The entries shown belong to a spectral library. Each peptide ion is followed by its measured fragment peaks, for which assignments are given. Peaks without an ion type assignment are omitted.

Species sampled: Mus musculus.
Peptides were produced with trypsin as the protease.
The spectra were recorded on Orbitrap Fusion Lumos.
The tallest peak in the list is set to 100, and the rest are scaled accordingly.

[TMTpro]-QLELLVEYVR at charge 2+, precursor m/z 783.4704
102.056 13 imm E
112.088 8 imm R-NH3
136.077 27 imm Y
158.093 15 y(1)-NH3
175.120 100 y(1)
274.190 11 y(2)
305.216 17 cleaved tag
338.207 9 LEL-H2O internal
356.220 21 LEL internal
405.279 20 a(1)
419.245 7 y(3)-H2O
433.273 50 b(1)
437.252 50 y(3)
546.358 26 b(2)
566.297 13 y(4)
665.364 10 y(5)
675.404 73 b(3)
778.446 22 y(6)
788.480 65 b(4)
873.577 10 a(5)
891.534 57 y(7)
901.575 61 b(5)
1000.642 19 b(6)
1020.575 18 y(8)
1129.687 21 b(7)
1133.659 38 y(9)
1391.830 9 b(9)
Confidence in the match: secure

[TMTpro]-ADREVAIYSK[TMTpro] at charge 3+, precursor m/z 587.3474
102.055 23 imm E
136.076 69 imm Y
305.215 46 cleaved tag
376.255 18 b(1)
451.322 100 y(1)
473.770 24 b(6) 2+
491.284 45 b(2)
530.315 21 b(7) 2+
538.355 60 y(2)
630.357 24 b(3)-NH3
701.419 62 y(3)
759.398 70 b(4)-NH3
858.462 27 b(5)-NH3
929.509 42 b(6)-NH3
946.539 27 b(6)
1031.619 27 a(7)
1059.621 20 b(7)
Confidence in the match: secure

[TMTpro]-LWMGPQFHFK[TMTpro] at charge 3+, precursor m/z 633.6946
101.072 11 imm Q
104.053 10 imm M
110.072 100 imm H
120.081 35 imm F
155.082 7 GP internal
159.093 11 imm W
226.120 17 PQ internal
257.141 14 FH-CO internal
283.142 8 GPQ internal
285.136 17 FH internal
305.216 23 cleaved tag
368.228 16 y(3) 2+
390.305 14 a(1)
418.301 51 b(1)
451.323 50 y(1)
576.387 10 a(2)
582.832 4 y(7) 2+
598.391 73 y(2)
604.380 52 b(2)
707.431 6 a(3)
792.442 72 b(4)
882.517 10 y(4)
989.563 8 a(6)
993.553 4 y(5)-NH3
1017.554 20 b(6)
1107.635 4 y(6)
Confidence in the match: secure